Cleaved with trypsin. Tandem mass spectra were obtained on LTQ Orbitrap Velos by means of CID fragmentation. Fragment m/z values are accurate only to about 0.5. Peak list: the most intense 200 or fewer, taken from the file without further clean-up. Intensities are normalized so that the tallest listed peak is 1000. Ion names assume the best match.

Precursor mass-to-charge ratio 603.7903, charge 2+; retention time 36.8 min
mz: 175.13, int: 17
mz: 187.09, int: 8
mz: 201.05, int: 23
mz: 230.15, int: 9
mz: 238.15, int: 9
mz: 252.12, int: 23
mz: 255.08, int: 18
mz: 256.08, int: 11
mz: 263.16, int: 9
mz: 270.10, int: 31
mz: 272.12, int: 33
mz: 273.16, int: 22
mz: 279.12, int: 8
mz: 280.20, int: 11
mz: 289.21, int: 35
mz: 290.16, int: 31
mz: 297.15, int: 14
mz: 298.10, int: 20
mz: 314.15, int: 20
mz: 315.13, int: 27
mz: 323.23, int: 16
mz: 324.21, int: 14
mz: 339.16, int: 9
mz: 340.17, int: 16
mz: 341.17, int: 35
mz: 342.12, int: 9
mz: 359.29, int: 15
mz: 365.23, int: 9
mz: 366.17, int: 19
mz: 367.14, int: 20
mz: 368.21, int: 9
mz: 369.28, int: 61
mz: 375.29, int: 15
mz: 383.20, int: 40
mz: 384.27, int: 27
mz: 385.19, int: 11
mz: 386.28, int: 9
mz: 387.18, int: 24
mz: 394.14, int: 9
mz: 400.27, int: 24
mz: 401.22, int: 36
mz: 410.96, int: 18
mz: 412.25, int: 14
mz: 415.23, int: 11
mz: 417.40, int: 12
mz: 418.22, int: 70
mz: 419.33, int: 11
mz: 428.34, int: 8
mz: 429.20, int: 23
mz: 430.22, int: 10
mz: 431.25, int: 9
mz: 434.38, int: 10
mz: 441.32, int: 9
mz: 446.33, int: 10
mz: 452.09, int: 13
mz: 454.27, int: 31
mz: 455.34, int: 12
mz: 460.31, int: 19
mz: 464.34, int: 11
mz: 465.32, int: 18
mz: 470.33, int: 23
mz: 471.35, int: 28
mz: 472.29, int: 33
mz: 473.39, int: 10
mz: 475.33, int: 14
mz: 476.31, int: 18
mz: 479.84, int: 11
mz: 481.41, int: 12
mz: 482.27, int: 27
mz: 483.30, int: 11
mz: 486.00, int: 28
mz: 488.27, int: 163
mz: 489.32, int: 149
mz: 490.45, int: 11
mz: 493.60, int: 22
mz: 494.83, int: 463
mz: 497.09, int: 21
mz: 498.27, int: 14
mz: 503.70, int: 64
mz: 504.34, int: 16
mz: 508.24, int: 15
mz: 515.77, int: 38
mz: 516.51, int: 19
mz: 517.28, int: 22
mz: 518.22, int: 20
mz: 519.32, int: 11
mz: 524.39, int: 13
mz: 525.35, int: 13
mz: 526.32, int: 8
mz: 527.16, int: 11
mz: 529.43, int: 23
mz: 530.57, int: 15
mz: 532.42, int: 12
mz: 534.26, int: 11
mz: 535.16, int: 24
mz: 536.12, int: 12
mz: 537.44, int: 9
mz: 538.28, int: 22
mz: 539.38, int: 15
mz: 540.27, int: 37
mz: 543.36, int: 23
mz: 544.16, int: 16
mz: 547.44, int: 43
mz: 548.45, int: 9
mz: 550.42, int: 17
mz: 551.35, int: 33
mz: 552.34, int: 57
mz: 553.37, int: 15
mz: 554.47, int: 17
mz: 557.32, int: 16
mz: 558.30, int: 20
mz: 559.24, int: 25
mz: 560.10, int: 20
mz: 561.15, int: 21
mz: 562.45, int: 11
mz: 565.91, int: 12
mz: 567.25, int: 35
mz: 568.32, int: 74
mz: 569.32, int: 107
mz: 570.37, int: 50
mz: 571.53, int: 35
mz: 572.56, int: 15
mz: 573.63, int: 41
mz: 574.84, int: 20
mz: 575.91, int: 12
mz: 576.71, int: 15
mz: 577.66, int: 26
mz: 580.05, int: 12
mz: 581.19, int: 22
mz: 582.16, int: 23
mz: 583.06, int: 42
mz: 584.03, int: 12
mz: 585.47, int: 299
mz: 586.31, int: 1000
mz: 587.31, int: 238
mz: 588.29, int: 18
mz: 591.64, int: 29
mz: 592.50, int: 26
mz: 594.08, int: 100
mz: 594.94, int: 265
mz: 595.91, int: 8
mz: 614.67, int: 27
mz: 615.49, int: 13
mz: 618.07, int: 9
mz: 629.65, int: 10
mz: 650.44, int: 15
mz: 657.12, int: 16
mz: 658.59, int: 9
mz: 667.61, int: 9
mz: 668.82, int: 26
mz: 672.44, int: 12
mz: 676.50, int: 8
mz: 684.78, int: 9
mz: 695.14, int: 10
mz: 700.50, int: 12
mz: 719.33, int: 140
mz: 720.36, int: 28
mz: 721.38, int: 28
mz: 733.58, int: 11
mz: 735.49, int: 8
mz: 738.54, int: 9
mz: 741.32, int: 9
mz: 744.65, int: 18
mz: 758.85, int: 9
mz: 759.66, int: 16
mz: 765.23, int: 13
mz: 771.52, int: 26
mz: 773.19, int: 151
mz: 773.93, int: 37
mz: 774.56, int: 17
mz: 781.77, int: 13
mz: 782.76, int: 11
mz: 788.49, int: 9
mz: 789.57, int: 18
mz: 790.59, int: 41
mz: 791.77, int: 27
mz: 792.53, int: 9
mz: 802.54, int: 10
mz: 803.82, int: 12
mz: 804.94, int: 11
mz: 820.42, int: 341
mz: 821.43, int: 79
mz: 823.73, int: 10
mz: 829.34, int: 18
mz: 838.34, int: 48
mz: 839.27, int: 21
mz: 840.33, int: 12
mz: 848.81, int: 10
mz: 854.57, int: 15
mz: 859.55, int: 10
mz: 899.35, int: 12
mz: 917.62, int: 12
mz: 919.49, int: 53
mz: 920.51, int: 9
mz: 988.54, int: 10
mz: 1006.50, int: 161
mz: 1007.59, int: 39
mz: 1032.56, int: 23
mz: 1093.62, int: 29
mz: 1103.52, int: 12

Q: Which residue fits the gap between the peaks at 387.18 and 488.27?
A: The interval measures 101.09 and matches threonine (T), residue mass 101.05.

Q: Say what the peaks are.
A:
| m/z | ion |
|---|---|
| 290.16 | y2 |
| 418.22 | y3 |
| 719.33 | y5 |
| 820.42 | y6 |
| 919.49 | y7 |
| 1006.50 | y8 |
| 1093.62 | y9 |
| 387.18 | b4 |
| 488.27 | b5 |
| 1032.56 | b9 |
| 272.12 | y2-18 |
| 400.27 | y3-18 |
| 401.22 | y3-17 |
| 586.31 | y4-18 |
| 494.83 | y8-18^2 |
| 270.10 | b3-18 |
| 369.28 | b4-18 |
| 470.33 | b5-18 |
| 594.94 | precursor-18^2 |
| 419.33 | y3+i |
| 720.36 | y5+i |
| 821.43 | y6+i |
| 920.51 | y7+i |
| 1007.59 | y8+i |

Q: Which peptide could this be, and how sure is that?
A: LSSVTDWQDR (secure)

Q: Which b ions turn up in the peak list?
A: b4, b5 and b9.